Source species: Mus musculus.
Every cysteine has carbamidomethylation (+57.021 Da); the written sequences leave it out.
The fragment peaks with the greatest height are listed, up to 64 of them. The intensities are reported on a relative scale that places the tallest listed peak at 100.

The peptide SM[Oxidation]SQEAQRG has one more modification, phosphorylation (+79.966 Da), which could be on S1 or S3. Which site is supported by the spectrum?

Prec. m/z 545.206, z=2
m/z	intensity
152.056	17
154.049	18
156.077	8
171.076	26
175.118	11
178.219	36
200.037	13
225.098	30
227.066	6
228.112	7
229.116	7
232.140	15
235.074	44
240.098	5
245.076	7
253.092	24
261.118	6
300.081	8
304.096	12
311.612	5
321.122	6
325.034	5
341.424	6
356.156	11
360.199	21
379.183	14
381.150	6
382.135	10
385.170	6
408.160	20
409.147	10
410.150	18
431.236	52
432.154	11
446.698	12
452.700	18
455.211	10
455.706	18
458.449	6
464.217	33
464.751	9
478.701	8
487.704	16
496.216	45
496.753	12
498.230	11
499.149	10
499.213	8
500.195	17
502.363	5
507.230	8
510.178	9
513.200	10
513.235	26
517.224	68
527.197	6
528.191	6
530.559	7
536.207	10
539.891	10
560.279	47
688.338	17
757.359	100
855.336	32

What is seen for b2 at 235.074 and y7 at 855.336 fits S3 and does not fit S1. The location is S3: SM[Oxidation]S[Phospho]QEAQRG.

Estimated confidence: confident
Fragment matches: 171.076 is b2-64, 232.140 is y2, 235.074 is b2, 304.096 is b3-98, 360.199 is y3, 379.183 is y7-98^2, 431.236 is y4, 432.154 is b4-98, 452.700 is y8-98^2, 496.216 is precursor-98^2, 513.200 is precursor-64^2, 560.279 is y5, 688.338 is y6, 757.359 is y7-98, 855.336 is y7